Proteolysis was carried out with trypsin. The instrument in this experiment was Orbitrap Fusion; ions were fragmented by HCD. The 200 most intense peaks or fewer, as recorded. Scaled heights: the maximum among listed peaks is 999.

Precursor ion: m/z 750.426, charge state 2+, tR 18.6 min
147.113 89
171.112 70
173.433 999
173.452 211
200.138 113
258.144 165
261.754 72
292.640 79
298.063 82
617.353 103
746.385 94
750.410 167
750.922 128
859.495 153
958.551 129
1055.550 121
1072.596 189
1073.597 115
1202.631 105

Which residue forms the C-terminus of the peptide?
Lysine, i.e. K.

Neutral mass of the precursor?
The neutral mass is 1498.837 Da, from (m/z − 1.00728) × 2.

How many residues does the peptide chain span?
It contains 13 residues.

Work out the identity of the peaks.
147.113 is y(1); 617.353 is y(5); 859.495 is y(7); 958.551 is y(8); 1072.596 is y(9); 171.112 is b(2); 258.144 is y(2)-H2O; 1055.550 is y(9)-NH3; 1073.597 is y(9) isotope

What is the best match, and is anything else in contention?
{"VAKENVLENKVEK": "confident, 99%"}

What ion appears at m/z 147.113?
Identity of m/z 147.113: y(1) - the last residue (K), charge 1+.

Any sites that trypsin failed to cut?
Missed cleavage count: 2; located after K3 and K10.

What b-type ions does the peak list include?
b2.

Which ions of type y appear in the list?
y1, y5, y7, y8 and y9.